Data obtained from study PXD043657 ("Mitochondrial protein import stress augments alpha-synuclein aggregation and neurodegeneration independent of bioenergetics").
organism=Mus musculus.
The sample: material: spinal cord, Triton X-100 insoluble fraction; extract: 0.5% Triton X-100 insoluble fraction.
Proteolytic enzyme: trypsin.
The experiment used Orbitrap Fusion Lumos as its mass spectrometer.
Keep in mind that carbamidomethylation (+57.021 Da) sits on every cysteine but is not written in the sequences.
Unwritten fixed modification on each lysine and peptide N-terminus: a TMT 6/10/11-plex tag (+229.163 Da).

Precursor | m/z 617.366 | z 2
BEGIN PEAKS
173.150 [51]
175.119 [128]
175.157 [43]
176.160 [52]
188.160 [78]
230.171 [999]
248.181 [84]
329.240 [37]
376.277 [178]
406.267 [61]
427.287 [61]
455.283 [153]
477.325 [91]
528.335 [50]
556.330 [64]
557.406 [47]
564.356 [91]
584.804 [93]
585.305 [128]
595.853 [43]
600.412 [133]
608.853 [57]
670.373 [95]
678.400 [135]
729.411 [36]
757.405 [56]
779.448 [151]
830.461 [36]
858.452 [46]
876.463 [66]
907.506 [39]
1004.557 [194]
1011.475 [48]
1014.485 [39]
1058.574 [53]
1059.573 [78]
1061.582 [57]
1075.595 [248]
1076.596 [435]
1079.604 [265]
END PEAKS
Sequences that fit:
  PQTNSTK (99%)
Mods: only the fixed ones
Calculated monoisotopic mass: 1232.7130 Da
Intensity explained: 49%
Bond coverage: 6 of 6
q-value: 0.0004
Protein: Calcium/calmodulin-dependent protein kinase type II subunit beta (Camk2b, P28652)
Protein positions: 354-360
Stretches of unproven order: none
Fragment annotation: 230.171 -> cleaved tag, 376.277 -> y1, 455.283 -> b2, 779.448 -> y5, 678.400 -> y4, 670.373 -> b4, 477.325 -> y2, 564.356 -> y3, 556.330 -> b3, 427.287 -> a2, 608.853 -> prec-17(2+), 757.405 -> b5, 528.335 -> a3, 858.452 -> b6, 907.506 -> y6, 729.411 -> a5, 830.461 -> a6